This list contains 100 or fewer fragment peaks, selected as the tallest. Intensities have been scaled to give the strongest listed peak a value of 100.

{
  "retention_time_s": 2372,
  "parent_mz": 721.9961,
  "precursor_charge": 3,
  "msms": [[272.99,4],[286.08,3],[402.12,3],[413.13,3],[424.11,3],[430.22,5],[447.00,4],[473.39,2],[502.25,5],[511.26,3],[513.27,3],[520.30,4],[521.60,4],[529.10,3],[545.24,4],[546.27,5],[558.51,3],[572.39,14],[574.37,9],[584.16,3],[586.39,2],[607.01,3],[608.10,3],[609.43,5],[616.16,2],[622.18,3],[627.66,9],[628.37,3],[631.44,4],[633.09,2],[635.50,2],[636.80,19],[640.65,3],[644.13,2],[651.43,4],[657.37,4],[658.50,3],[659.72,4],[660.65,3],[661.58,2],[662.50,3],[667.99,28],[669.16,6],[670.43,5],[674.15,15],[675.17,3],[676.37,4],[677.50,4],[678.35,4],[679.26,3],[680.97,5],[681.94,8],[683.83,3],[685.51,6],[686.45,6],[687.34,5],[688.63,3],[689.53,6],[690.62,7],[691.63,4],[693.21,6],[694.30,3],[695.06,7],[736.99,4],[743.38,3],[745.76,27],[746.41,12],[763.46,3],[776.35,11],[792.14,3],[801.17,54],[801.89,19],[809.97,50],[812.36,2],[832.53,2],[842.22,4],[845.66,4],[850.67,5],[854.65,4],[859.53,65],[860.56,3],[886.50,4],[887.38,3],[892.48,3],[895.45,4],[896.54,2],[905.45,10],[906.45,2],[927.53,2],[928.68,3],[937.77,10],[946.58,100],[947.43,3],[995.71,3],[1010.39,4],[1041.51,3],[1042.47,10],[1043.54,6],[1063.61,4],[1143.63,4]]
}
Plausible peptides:
1) SGQC[Propionamide]VQAFETHESDVNSVR: 90%
Formula: C88H138N28O34S; Theoretical neutral mass: 2162.9651 Da; Precursor mass error: +0.6 ppm; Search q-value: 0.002; Measured neutral mass: 2162.966 Da; Residues the ladder does not order: S1-Q3, A7-F8, S13-D14, V15-R19
Ion assignments: {"y5": 574.37, "y7": 776.35, "y8": 905.45, "y9": 1042.47, "y10": 1143.63, "y10^2+": 572.39, "y11^2+": 636.80, "y13^2+": 745.76, "y14^2+": 809.97, "y15^2+": 859.53, "y16^2+": 946.58, "b5": 546.27, "b8": 892.48, "y14-H2O^2+": 801.17, "y17^3+ or b6": 674.15, "y8 M+1": 906.45, "y9 M+1": 1043.54}

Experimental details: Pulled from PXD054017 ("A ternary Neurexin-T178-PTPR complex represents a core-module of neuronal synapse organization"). Species in the dataset: Mus musculus and Rattus norvegicus. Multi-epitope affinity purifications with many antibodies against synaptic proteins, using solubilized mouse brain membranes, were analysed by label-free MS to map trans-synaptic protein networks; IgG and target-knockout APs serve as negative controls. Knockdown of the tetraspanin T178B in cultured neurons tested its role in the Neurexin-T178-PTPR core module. Conditions of this sample: material: brain membrane fraction; treatment: affinity purification with anti-NRX1-3; method: Orbitrap Elite, CID top10. enzyme=trypsin. Fragmentation type: CID. Fragments were measured at unit resolution, so match them within 0.5 m/z.